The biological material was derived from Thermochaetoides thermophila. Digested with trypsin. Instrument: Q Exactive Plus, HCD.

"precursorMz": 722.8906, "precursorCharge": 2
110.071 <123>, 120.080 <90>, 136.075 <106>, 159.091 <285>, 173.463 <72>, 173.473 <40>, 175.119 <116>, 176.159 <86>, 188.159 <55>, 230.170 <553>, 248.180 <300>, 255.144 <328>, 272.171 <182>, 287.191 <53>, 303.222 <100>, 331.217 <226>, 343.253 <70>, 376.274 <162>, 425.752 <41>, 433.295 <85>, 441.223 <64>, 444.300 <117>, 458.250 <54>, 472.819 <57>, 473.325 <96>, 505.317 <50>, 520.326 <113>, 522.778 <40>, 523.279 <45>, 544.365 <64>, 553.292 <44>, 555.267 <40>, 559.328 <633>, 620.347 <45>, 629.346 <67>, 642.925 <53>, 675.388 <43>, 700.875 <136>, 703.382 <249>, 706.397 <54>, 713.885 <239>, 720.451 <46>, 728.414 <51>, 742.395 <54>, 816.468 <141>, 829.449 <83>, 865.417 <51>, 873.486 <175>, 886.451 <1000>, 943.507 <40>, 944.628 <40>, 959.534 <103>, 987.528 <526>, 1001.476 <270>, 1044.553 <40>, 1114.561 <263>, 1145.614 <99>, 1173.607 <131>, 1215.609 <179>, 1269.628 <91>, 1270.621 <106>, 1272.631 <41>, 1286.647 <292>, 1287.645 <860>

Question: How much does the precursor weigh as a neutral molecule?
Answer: The m/z less the proton mass (1.00728), all multiplied by 2, is 1443.767 Da.

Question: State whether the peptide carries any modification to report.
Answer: Yes, the peptide bears a TMT 6/10/11-plex tag on the N-terminus and deamidation on N3.

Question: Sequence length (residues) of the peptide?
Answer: A total of 11 residues.

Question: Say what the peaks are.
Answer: 159.091 -> imm W, 175.119 -> y1, 230.170 -> cleaved tag, 255.144 -> y2-NH3, 272.171 -> y2, 303.222 -> a1, 331.217 -> b1, 441.223 -> y3-NH3, 444.300 -> b2, 458.250 -> y3, 555.267 -> y4-NH3, 559.328 -> b3, 675.388 -> a5, 703.382 -> b5, 713.885 -> parent-H2O++, 742.395 -> y6, 816.468 -> b6, 873.486 -> b7, 886.451 -> y8, 959.534 -> a8, 987.528 -> b8, 1001.476 -> y9, 1114.561 -> y10, 1145.614 -> a9, 1173.607 -> b9

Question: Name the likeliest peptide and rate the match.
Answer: [TMT6plex]-TLN[Deamidated]GSIGNWPR
Confidence in the match: near certain, 99%
Competing matches: none

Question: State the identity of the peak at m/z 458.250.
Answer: m/z 458.250 corresponds to y3, i.e. the last 3 residues (WPR), charge 1+.

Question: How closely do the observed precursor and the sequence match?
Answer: That is an error of -0.5 ppm, since the calculated m/z is 722.8909.

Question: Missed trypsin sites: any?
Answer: No site was missed.

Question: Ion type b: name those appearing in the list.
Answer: b1, b2, b3, b5, b6, b7, b8 and b9.